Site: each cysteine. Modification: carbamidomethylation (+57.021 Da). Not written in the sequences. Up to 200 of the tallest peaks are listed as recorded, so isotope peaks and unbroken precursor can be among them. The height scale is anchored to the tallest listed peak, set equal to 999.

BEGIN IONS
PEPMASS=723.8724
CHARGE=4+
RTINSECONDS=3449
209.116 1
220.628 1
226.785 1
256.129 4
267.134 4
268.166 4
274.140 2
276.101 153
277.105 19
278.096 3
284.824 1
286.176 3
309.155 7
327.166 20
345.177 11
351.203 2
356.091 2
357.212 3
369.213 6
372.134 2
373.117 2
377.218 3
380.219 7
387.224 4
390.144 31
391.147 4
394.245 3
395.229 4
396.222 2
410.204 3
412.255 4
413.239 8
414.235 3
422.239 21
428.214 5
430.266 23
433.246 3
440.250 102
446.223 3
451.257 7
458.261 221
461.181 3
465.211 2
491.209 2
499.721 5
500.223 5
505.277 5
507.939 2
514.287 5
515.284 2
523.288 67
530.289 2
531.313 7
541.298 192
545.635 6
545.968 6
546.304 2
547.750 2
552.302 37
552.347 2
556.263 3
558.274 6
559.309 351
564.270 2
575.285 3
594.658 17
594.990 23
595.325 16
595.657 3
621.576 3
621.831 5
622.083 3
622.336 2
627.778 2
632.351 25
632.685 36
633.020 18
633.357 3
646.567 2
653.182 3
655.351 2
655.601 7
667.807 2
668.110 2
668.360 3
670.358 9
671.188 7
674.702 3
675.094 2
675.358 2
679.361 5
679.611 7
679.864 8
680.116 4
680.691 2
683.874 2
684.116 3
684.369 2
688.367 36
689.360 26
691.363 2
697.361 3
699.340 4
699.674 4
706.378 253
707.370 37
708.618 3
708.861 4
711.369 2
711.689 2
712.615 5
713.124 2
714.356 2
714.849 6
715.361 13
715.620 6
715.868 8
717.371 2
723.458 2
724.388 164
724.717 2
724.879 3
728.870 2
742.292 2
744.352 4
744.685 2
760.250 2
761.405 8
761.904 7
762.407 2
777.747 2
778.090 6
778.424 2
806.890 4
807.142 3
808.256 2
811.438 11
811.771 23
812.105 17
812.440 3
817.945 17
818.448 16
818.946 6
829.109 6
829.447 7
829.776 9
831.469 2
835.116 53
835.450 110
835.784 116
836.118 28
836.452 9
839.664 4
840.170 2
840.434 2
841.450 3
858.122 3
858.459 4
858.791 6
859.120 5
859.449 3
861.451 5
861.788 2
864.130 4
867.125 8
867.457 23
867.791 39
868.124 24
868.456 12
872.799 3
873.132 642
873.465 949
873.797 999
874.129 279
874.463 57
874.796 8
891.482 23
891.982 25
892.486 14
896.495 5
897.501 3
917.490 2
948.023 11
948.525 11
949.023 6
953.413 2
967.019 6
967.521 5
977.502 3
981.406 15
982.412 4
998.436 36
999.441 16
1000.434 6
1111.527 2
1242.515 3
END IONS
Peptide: AGRVEQGVVKPGDEVIFLPTHTTANPC
Match probability: 90%
Modified residues: only the fixed ones
Chemical formula: C126H202N36O40S
Error: +0.2 ppm
Intensity explained: 64%
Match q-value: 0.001
Observed mass: 2891.460 Da
Order taken from the database: A1-V9, K10-V15, P19-T22, P26-C27
Ion assignments:
  256.129 internal TTA-H2O
  274.140 internal TTA
  276.101 y2
  277.105 y2 iso1
  372.134 y3-H2O
  373.117 y3-NH3
  390.144 y3
  391.147 y3 iso1
  461.181 y4
  491.209 y9-NH3++
  499.721 y9++
  500.223 y9++ iso1
  507.939 b15+++
  545.635 b16+++
  545.968 b16+++ iso1
  546.304 b16+++ iso2
  547.750 y10-NH3++
  556.263 y10++
  594.658 b17+++
  594.990 b17+++ iso1
  595.325 b17+++ iso2
  595.657 b17+++ iso3
  632.351 b18+++
  632.685 b18+++ iso1
  633.020 b18+++ iso2
  633.357 b18+++ iso3
  761.405 b15++
  761.904 b15++ iso1
  762.407 b15++ iso2
  777.747 b22+++
  811.438 b23+++
  811.771 b23+++ iso1
  812.105 b23+++ iso2
  812.440 b23+++ iso3
  817.945 b16++
  818.448 b16++ iso1
  818.946 b16++ iso2
  835.116 b24+++
  835.450 b24+++ iso1
  835.784 b24+++ iso2
  836.118 b24+++ iso3
  873.132 b25+++
  873.465 b25+++ iso1
  873.797 b25+++ iso2
  874.129 b25+++ iso3
  891.482 b17++
  891.982 b17++ iso1
  892.486 b17++ iso2
  896.495 b9
  897.501 b9 iso1
  948.023 b18++
  948.525 b18++ iso1
  949.023 b18++ iso2
  981.406 y9-NH3
  982.412 y9-NH3 iso1
  998.436 y9
  999.441 y9 iso1
  1111.527 y10

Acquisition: The sample was taken from Chlamydomonas reinhardtii. Co-fractionation and crosslinking mass spectrometry to discover conserved protein complexes in Chlamydomonas reinhardtii. A native cell extract was separated by size exclusion chromatography. Each fraction was crosslinked with DSSO and digested with trypsin or chymotrypsin, and each digest was run twice. Sample conditions: run type: fraction series; strain: UTEX 90; material: whole-cell native extract; treatment: DSSO crosslinking (0.5 mM, 1 hour); extract: size exclusion chromatography fraction of native extract; fraction: SEC fraction 15. The digestion used chymotrypsin. Instrument: Orbitrap Fusion Lumos, CID.